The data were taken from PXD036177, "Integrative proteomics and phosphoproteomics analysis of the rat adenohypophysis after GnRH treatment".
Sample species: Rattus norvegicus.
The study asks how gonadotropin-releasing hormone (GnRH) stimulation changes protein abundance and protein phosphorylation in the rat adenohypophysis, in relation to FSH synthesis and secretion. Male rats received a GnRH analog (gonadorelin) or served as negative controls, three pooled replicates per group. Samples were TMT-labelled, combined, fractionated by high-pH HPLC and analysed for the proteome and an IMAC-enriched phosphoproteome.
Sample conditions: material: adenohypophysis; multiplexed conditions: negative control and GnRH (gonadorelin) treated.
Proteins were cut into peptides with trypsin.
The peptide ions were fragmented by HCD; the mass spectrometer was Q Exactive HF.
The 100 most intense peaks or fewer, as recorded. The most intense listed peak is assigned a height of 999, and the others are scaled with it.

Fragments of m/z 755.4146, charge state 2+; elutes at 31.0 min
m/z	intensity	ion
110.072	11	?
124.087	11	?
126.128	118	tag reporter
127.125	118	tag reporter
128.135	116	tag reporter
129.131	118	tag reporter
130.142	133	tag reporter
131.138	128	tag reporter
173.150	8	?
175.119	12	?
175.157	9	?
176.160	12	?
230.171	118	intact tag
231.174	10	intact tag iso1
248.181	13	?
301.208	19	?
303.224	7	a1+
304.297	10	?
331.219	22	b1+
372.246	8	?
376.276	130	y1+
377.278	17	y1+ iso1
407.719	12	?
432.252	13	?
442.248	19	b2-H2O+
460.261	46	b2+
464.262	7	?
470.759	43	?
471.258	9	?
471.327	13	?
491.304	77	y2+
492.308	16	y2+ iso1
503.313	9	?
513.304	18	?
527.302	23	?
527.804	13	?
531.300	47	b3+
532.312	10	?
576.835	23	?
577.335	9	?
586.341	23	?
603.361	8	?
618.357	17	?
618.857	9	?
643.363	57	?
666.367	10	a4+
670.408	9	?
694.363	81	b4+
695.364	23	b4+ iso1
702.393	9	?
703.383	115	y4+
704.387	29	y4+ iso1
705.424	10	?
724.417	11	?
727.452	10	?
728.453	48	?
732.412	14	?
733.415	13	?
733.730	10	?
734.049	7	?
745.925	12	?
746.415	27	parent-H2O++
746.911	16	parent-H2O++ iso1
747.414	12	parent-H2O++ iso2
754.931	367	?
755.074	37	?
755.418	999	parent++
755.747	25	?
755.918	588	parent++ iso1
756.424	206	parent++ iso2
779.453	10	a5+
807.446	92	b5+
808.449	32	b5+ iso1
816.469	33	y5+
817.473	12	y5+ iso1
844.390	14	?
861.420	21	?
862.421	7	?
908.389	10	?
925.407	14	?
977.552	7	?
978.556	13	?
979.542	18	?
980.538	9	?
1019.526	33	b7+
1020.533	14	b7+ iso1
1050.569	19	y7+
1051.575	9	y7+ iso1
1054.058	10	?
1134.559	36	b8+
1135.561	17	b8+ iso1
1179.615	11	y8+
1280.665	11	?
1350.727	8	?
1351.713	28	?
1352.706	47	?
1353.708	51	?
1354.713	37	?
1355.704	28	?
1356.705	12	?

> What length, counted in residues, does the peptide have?
It has 9 residues.

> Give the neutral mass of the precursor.
M = (m/z − 1.00728) × 2 = 1508.815 Da.

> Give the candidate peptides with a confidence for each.
[+229.1629]-TEAYLPDDK[+229.1629]
Confidence in the match: 0.99

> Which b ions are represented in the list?
b1, b2, b3, b4, b5, b7 and b8.

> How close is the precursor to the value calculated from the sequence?
The calculated m/z is 755.4137, so the error is +1.2 ppm.

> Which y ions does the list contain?
y1, y2, y4, y5, y7 and y8.